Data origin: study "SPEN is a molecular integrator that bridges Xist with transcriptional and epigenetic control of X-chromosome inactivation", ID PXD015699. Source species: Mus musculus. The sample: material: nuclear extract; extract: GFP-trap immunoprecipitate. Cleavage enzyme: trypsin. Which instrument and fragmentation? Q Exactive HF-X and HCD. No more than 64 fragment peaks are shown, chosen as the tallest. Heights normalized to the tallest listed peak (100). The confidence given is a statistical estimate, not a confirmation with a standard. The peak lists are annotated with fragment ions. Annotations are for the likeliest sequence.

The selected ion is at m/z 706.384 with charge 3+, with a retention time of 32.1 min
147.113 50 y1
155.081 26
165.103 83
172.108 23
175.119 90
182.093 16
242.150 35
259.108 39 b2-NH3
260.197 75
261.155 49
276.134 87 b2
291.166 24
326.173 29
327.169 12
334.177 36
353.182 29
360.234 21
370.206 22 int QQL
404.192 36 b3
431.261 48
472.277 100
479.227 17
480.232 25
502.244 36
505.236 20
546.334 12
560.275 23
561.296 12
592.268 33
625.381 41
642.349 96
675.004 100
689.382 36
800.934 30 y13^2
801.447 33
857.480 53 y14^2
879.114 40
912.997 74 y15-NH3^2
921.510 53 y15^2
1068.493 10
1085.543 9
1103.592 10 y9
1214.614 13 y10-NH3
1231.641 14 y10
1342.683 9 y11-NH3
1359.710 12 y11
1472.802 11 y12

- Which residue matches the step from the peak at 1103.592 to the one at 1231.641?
  The peaks are 128.049 apart, matching glutamine (Q) with residue mass 128.059.

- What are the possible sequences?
  - FQQLQLQQQEKESNLKK: confident

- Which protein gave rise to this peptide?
  Microtubule-actin cross-linking factor 1, isoforms 1/2/3/4 (Macf1, Q9QXZ0), residues 4164 to 4180.

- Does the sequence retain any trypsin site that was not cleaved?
  Missed cleavage count: 2; located after K11 and K16.

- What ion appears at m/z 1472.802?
  The ion y12 gives the peak at m/z 1472.802; it corresponds to the last 12 residues (LQQQEKESNLKK), charge 1+.

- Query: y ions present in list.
  y1, y9, y10, y11, y12, y13, y14 and y15.